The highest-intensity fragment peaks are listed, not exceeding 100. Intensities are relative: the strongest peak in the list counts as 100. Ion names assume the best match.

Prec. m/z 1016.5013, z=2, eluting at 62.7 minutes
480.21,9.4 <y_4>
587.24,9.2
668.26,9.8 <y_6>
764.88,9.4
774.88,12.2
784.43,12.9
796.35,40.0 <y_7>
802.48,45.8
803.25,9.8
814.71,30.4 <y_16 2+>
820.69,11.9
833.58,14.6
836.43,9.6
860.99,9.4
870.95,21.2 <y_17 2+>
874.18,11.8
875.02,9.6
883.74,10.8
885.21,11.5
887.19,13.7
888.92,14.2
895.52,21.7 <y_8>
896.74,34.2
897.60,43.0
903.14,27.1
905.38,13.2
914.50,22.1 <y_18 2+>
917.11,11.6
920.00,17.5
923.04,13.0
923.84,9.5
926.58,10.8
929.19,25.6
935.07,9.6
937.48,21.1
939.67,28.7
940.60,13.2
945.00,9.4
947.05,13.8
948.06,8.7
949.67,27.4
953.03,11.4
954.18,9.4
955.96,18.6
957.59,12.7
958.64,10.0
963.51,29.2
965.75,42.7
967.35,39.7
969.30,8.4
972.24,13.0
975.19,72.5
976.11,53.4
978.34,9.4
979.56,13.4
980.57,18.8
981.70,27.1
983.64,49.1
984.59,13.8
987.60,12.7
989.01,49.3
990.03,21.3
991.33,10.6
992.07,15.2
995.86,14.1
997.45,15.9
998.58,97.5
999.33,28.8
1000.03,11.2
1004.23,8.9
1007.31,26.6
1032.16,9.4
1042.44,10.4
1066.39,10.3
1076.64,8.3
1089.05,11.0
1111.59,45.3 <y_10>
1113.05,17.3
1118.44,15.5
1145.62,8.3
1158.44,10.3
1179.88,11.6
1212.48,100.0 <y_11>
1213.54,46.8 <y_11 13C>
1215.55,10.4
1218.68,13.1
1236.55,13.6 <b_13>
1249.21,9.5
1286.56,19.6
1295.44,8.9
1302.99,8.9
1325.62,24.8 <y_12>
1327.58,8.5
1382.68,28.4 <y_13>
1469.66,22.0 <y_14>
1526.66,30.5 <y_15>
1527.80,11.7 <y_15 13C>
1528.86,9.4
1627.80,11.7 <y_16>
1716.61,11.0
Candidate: GFSLTGSGITTDVQTSYAAR
Reliability: 99%
Close rivals: -
Modified residues: none
Molecular formula: C87H138N24O32
Share of listed intensity explained: 24%
Bonds covered: 13 of 19
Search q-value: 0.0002
Neutral mass: 2030.988 Da

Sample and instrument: The peptides result from digestion with trypsin. Fragmentation method: CID. Fragment m/z values are accurate only to about 0.5.